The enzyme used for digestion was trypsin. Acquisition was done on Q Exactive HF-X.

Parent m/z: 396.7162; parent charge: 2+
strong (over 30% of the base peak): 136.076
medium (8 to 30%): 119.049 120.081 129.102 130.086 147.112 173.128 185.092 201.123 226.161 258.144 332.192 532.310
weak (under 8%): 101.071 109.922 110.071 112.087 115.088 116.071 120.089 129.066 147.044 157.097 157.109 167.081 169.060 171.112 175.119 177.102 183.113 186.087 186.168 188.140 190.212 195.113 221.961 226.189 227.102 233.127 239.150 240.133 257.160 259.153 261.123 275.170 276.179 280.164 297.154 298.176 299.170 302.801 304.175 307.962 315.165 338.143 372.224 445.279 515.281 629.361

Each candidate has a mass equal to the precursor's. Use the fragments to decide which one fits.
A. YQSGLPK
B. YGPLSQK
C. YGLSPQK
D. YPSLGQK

D fits best.

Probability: 0.99
Peaks accounted for:
immonium Y 136.076
y1-H2O 129.102
y1 147.112
y3 332.192
y2-NH3 258.144
y5 532.310
y1-NH3 130.086
internal SL-CO 173.128
internal PS 185.092
internal SL 201.123
internal PS-CO 157.097
y2 275.170
internal GQ 186.087
internal PS-H2O 167.081
y4 445.279
y3-NH3 315.165
y2-H2O 257.160
internal PSL-H2O 280.164
y6 629.361
immonium Q 101.071
internal LG 171.112
a2 233.127
internal LGQ 299.170
b2 261.123
y5-NH3 515.281
internal PSL 298.176
internal SL-H2O 183.113